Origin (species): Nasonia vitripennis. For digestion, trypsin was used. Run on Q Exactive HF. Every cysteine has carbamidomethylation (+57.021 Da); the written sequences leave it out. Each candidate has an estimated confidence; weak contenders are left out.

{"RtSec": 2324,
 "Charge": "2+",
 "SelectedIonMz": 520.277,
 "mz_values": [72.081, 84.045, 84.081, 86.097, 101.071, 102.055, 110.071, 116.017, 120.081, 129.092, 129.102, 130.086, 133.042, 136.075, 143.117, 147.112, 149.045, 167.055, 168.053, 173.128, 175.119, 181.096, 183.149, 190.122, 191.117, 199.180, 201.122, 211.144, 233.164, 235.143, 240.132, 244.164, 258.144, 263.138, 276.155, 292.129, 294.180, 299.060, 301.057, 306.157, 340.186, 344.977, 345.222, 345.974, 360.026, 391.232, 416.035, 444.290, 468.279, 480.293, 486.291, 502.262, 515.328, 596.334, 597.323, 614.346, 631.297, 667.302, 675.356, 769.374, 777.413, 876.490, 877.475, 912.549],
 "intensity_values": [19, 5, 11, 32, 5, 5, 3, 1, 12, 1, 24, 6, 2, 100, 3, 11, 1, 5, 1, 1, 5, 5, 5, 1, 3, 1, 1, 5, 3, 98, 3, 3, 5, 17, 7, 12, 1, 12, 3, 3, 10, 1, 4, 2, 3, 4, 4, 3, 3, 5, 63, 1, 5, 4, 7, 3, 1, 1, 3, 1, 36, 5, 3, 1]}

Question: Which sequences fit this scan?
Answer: YVYQPLEK - 99%

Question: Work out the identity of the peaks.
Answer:
m/z 147.112: y1+
m/z 276.155: y2+
m/z 486.291: y4+
m/z 614.346: y5+
m/z 777.413: y6+
m/z 263.138: b2+
m/z 129.102: y1-H2O+
m/z 130.086: y1-NH3+
m/z 258.144: y2-H2O+
m/z 468.279: y4-H2O+
m/z 596.334: y5-H2O+
m/z 597.323: y5-NH3+
m/z 235.143: a2+
m/z 183.149: PL-CO internal
m/z 211.144: PL internal
m/z 292.129: YQ internal
m/z 340.186: PLE internal
m/z 502.262: YQPL internal
m/z 72.081: immonium V
m/z 84.045: immonium E-H2O
m/z 84.081: immonium K-NH3
m/z 86.097: immonium L/I
m/z 101.071: immonium Q
m/z 102.055: immonium E
m/z 136.075: immonium Y